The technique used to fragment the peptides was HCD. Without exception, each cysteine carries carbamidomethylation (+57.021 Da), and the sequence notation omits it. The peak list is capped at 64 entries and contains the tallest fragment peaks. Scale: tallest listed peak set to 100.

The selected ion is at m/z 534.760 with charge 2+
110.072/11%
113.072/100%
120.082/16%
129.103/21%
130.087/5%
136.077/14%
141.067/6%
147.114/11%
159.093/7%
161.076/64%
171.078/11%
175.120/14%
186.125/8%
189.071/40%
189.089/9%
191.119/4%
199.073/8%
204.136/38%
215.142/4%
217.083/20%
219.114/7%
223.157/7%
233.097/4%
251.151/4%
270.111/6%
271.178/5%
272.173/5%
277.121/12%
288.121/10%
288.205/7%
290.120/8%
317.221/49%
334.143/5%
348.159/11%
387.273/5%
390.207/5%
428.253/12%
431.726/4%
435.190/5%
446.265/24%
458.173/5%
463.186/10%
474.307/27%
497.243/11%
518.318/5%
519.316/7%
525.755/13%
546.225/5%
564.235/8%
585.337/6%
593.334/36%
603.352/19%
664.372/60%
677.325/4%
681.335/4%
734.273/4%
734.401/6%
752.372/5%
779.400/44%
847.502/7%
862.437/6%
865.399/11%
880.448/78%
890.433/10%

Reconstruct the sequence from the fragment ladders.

Precursor: m/z 534.760; charge: 2+; neutral mass: 1067.505 Da.

y series, read from the C-terminus, starting from water plus a proton (19.018):
y1 147.114: +128.096 = K
y2 204.136: +57.022 = G
y3 317.221: +113.085 = L/I
y4 446.265: +129.044 = E
y5 593.334: +147.069 = F
y6 664.372: +71.038 = A
y7 779.400: +115.028 = D
y8 880.448: +101.048 = T
Delta (MH+ - last y): 188.06 = tentatively G + M, or S + T, order unknown

b series, reading in from the N-terminus, initial value a proton (1.007):
b2 189.071: +188.064 = tentatively G + M, or S + T, order unknown
b3 290.120: +101.049 = T

Partial sequence: [188.064 Da]TDAFELGK. L = Leu or Ile.

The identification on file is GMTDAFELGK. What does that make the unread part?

188.064: GM, 188.062 by calculation
The peptide's calculated mass is 1067.496 Da.

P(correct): 99%
Fragment matches: [(147.11, "y1"), (204.14, "y2"), (317.22, "y3"), (446.27, "y4"), (593.33, "y5"), (664.37, "y6"), (779.40, "y7"), (390.21, "y7²⁺"), (880.45, "y8"), (189.07, "b2"), (290.12, "b3"), (129.10, "y1-H2O"), (130.09, "y1-NH3"), (186.13, "y2-H2O"), (428.25, "y4-H2O"), (862.44, "y8-H2O"), (431.73, "y8-H2O²⁺"), (497.24, "y9-H2O²⁺"), (458.17, "b5-H2O"), (161.08, "a2"), (525.76, "parent-H2O²⁺"), (189.09, "int TD-CO"), (191.12, "int AF-CO"), (199.07, "int TD-H2O"), (217.08, "int TD"), (219.11, "int AF"), (233.10, "int MT"), (270.11, "int TDA-H2O"), (277.12, "int FE"), (288.12, "int TDA"), (334.14, "int DAF"), (348.16, "int AFE"), (435.19, "int TDAF"), (463.19, "int DAFE"), (120.08, "immonium F")]